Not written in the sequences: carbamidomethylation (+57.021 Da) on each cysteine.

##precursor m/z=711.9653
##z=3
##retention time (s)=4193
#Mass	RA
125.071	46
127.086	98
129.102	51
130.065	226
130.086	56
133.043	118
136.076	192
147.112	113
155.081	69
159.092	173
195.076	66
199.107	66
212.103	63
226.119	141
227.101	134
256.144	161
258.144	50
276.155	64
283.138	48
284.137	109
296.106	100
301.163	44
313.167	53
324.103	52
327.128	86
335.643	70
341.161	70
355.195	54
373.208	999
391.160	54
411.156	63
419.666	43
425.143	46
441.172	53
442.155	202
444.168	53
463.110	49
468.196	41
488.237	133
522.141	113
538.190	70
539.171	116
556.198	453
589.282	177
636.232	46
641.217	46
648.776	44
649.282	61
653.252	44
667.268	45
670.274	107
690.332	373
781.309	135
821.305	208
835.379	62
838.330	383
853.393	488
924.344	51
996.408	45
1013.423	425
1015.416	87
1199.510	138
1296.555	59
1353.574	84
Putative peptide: NPDNDPQGPWCYTTDPEK
Est. probability: 95%
PTMs: only the fixed ones; Chemical formula: C91H128N24O34S; Calculated monoisotopic mass: 2132.8745 Da; Precursor mass error: -0.2 ppm; Explained intensity: 85%; Bond coverage: 16 of 17; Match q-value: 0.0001; From protein: Plasminogen (PLG, P00747); Taxon: Homo sapiens; Measured neutral mass: 2132.874 Da; Residues whose order the peaks leave open: N1-P2
Labelled peaks:
373.21: y_3
853.39: y_7
556.20: b_5
1013.42: y_8
838.33: b_8
690.33: y_6
821.31: b_8-NH3
442.16: int PDND
136.08: Imm-Y
589.28: y_5
159.09: Imm-W
256.14: int PW-CO
226.12: int PQ
1199.51: y_9
781.31: b_7
227.10: int PE
488.24: y_4
133.04: Imm-C(cam)
539.17: b_5-NH3
147.11: y_1
284.14: int PW
296.11: int CY-CO
127.09: int GP-CO
327.13: b_3
1353.57: y_11
341.16: int GPW
538.19: b_5-H2O
155.08: int GP
199.11: int PE-CO
195.08: b_2-NH3
276.16: y_2
212.10: b_2
835.38: y_7-H2O
649.28: y_10 2+ M+1
1296.56: y_10
130.09: y_1-NH3
355.20: y_3-H2O
444.17: int PWC
441.17: b_4
324.10: int CY
129.10: y_1-H2O
258.14: y_2-H2O
283.14: int PQG
667.27: int PDNDPQ
653.25: b_6
648.78: y_10 2+

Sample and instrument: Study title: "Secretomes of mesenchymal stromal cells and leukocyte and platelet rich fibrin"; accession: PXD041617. Source species: Homo sapiens. Experimental condition: material: L-PRF conditioned medium; extract: conditioned medium, 3 kDa ultrafiltration. The digestion used trypsin. Fragmentation by HCD; spectra measured on LTQ Orbitrap Elite.